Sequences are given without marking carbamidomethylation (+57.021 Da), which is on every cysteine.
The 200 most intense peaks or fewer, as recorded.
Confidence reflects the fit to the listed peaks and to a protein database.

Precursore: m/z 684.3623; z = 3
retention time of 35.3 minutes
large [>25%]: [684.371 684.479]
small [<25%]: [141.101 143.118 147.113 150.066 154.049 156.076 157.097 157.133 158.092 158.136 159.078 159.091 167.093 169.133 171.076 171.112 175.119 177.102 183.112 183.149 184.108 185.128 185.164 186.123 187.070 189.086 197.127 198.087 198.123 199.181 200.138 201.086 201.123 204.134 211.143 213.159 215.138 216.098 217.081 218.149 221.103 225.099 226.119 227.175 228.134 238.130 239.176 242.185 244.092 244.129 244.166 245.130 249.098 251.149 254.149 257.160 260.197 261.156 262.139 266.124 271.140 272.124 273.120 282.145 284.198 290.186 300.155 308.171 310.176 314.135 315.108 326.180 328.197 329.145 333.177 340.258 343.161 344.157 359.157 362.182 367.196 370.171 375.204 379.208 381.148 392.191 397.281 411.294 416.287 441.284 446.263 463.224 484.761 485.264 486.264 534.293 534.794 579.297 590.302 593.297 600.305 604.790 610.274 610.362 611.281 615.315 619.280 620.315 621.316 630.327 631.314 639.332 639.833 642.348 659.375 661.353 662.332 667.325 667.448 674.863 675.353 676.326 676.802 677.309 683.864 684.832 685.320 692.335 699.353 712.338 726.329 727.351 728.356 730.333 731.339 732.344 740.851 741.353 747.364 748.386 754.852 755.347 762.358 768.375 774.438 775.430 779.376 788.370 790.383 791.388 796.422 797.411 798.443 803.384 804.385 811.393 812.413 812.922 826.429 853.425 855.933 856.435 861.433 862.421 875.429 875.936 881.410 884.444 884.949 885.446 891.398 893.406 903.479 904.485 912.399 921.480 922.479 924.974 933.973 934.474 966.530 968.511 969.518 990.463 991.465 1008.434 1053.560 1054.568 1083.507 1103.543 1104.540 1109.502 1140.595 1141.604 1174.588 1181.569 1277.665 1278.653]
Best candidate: AIVGSGAFAHSSGIHQDGVLK
Confidence: secure
Could also be: none close
Modified residues: none
Formula: C90H143N27O28
Calculated monoisotopic mass: 2050.0596 Da
Precursor mass error: +2.7 ppm
Share of listed intensity explained: 23%
Cleavages seen: 15 of 20
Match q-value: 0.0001
Protein's organism: Escherichia coli
Observed mass: 2050.065 Da
Stretches of unproven order: A1-I2, G6-A7, G13-I14, Q16-D17, G18-V19
Interpreted peaks: y1+ 147.113 | a2+ 157.133 | a2+ isotope 158.136 | b2+ 185.128 | int(SGA-H2O) 198.087 | int(SGA) 216.098 | int(VGS-H2O) 226.119 | y2-H2O+ 242.185 | int(VGS) 244.129 | y5-H2O++ 257.160 | y2+ 260.197 | int(DGV) 272.124 | int(GSGA) 273.120 | b3+ 284.198 | int(GIH) 308.171 | int(IHQ) 379.208 | y4+ 416.287 | y8-H2O++ 446.263 | y12-H2O++ 630.327 | y12++ 639.332 | y12++ isotope 639.833 | y6-NH3+ 642.348 | y6+ 659.375 | y13++ 674.863 | y14++ 748.386 | y7+ 796.422 | y16++ 812.413 | y17++ 855.933 | y17++ isotope 856.435 | y18-H2O++ 875.429 | y18-H2O++ isotope 875.936 | y18++ 884.444 | y18++ isotope 884.949 | y18++ 2nd isotope 885.446 | y19-H2O++ 924.974 | y19++ 933.973 | y19++ isotope 934.474 | y9+ 966.530 | y10+ 1053.560 | y10+ isotope 1054.568 | y11+ 1140.595 | y11+ isotope 1141.604 | y12+ 1277.665

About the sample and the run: This one is from Escherichia coli. Proteolytic enzyme: trypsin. Acquisition details: instrument Q Exactive, fragmentation HCD.